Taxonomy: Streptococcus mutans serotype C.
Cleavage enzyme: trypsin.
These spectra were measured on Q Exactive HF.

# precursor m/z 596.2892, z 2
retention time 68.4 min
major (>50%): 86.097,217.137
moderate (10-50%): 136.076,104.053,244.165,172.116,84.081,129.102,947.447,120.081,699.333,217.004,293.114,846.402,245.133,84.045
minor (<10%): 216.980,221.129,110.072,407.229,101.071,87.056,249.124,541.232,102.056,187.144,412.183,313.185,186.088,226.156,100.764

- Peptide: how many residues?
  It has 9 residues.

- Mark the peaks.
  244.17 y(2), 407.23 y(3), 699.33 y(5), 846.40 y(6), 947.45 y(7), 245.13 b(2), 129.10 y(1)-H2O, 226.16 y(2)-H2O, 217.14 a(2), 221.13 TF-CO internal, 249.12 TF internal, 293.11 YE internal, 412.18 TFY internal, 541.23 TFYE internal, 84.05 imm E-H2O, 84.08 imm K-NH3, 86.10 imm L/I, 102.06 imm E, 104.05 imm M, 120.08 imm F, 136.08 imm Y

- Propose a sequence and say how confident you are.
  MLTFYEYPK
Confidence in the match: confident
Alternatives: none found

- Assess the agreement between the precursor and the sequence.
  Since the calculated m/z is 596.2914, the error works out to -3.6 ppm.